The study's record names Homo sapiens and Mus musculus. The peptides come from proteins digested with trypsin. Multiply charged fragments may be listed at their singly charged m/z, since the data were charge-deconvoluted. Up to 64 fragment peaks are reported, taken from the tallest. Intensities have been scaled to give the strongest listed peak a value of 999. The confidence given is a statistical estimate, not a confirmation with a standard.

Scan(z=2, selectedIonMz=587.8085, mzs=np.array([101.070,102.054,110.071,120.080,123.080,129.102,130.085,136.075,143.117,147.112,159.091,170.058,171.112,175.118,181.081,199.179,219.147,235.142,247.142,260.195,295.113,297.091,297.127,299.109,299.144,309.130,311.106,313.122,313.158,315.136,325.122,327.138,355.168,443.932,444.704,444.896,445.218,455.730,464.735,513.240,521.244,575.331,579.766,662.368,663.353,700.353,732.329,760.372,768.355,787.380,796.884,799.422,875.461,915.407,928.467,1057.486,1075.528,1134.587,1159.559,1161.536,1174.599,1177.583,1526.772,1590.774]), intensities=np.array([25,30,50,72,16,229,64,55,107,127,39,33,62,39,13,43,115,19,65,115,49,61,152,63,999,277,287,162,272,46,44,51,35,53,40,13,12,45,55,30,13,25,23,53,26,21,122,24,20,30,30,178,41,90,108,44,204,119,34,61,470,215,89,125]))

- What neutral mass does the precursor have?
  1173.602 Da, the result of (m/z minus 1.00728) times 2.

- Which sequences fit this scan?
  #1 VFEHSSVELK, 0.99

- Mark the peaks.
  y1+ 147.112
y2+ 260.195
y5+ 575.331
y6+ 662.368
y7+ 799.422
y8+ 928.467
y8++ 464.735
y9+ 1075.528
b2+ 247.142
b4+ 513.240
b8+ 915.407
y1-H2O+ 129.102
y1-NH3+ 130.085
y8-H2O++ 455.730
b7-H2O+ 768.355
a2+ 219.147
parent+ 1174.599
imm E 102.054
imm H 110.071
imm F 120.080

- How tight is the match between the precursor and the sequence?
  Computed m/z 587.8088, giving -0.5 ppm error.

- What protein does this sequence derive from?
  S-formylglutathione hydrolase (Esd, Q9R0P3, Mus musculus), residues 18 to 27.

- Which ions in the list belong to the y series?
  y1, y2, y5, y6, y7, y8 and y9.